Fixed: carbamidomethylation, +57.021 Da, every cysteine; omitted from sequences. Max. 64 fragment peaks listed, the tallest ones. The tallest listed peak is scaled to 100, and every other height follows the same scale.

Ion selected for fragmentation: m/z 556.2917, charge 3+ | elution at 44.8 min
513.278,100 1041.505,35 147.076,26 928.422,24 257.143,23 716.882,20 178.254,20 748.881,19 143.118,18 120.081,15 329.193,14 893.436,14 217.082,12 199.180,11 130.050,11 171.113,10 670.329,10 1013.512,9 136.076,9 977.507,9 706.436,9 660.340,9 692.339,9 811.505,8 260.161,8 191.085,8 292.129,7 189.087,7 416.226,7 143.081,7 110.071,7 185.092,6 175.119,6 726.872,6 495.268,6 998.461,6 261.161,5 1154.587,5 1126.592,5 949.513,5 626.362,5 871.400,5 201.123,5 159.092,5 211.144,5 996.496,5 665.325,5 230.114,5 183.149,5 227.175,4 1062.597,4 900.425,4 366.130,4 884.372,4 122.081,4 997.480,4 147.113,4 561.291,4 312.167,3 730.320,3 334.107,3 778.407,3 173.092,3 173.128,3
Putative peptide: AVIFDM(ox)GGVLIPSPGR with a sodium ion in place of a proton (+21.982 Da); the site is not settled
Probability: 90%
Protein match: Acyl-CoA dehydrogenase family member 10 (ACAD10, Q6JQN1)
Location: 44-59
Species: Homo sapiens
Precursor neutral mass: 1665.853 Da
Matched peaks: 120.081 (immonium F); 143.118 (a2); 171.113 (b2); 175.119 (y1); 183.149 (IP-28 internal); 185.092 (PS internal); 199.180 (LI-28 internal); 211.144 (IP internal); 227.175 (LI internal); 257.143 (y5^2); 261.161 (IF internal); 312.167 (y3-17); 329.193 (y3); 416.226 (y4); 495.268 (y5-18); 513.278 (y5); 626.362 (y6); 660.340 (y13-64^2); 692.339 (y13^2); 716.882 (y14-64^2); 748.881 (y14^2); 900.425 (a9); 928.422 (b9); 977.507 (b10-64); 1013.512 (a10); 1041.505 (b10); 1126.592 (a11); 1154.587 (b11)

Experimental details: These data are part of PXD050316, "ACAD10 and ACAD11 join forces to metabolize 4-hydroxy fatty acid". The specimen is from Homo sapiens. The sample: material: cell lysate affinity pull-down; extract: anti-HA pull-down. The digest was prepared with trypsin. Fragment spectra were generated by HCD and measured on Orbitrap Fusion Lumos.